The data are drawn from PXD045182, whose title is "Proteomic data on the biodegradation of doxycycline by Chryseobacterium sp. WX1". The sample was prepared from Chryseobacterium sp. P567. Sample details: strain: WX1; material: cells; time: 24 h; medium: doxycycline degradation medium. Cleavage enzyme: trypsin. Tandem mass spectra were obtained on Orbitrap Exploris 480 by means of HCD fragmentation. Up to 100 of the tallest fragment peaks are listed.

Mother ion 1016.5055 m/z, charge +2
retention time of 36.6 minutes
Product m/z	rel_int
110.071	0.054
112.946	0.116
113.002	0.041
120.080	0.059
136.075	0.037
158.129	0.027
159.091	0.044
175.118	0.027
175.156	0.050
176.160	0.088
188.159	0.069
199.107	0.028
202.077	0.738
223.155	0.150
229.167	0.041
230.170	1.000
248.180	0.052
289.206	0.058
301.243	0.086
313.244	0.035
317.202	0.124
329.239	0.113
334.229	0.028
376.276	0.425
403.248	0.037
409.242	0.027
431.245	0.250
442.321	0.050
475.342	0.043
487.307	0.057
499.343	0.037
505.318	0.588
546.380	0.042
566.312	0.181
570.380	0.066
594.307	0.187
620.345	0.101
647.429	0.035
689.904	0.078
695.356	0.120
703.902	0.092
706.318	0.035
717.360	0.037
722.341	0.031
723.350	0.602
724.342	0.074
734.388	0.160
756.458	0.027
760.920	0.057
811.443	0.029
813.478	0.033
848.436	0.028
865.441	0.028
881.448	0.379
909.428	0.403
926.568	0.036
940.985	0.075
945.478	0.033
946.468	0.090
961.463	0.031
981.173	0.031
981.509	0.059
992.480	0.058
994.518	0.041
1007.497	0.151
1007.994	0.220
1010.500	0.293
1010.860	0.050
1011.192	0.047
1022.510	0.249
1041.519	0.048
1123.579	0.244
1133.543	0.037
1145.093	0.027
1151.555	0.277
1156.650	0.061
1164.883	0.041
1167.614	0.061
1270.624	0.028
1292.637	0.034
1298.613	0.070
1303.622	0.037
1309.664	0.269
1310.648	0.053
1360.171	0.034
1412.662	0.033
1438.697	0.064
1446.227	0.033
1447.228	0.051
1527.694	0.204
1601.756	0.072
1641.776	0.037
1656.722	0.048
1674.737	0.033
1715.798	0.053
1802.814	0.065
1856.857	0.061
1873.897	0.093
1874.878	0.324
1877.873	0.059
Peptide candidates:
1. (tmt)-SNYEWLQ(deam)FNDEK(tmt) 0.99
Formula: C87[13C]8H136N18[15N]2O29 | Precursor error: -1.3 ppm | Share of listed intensity explained: 64% | Observed mass: 2030.996 Da
Annotation:
mz,ion
120.080,F immonium
136.075,Y immonium
159.091,W immonium
230.170,intact tag
289.206,a1
317.202,b1
376.276,y1
403.248,a2
431.245,b2
487.307,y2-H2O
505.318,y2
566.312,a3
594.307,b3
620.345,y3
695.356,a4
706.318,b4-NH3
717.360,y4-NH3
723.350,b4
734.388,y4
881.448,y5
909.428,b5
992.480,y6-H2O
994.518,a6
1007.497,precursor-H2O^2
1007.994,precursor-NH3^2
1010.500,y6
1022.510,b6
1123.579,y7
1133.543,b7-H2O
1151.555,b7
1270.624,a8
1292.637,y8-NH3
1298.613,b8
1309.664,y8
1412.662,b9
1438.697,y9
1527.694,b10
1601.756,y10
1656.722,b11
1715.798,y11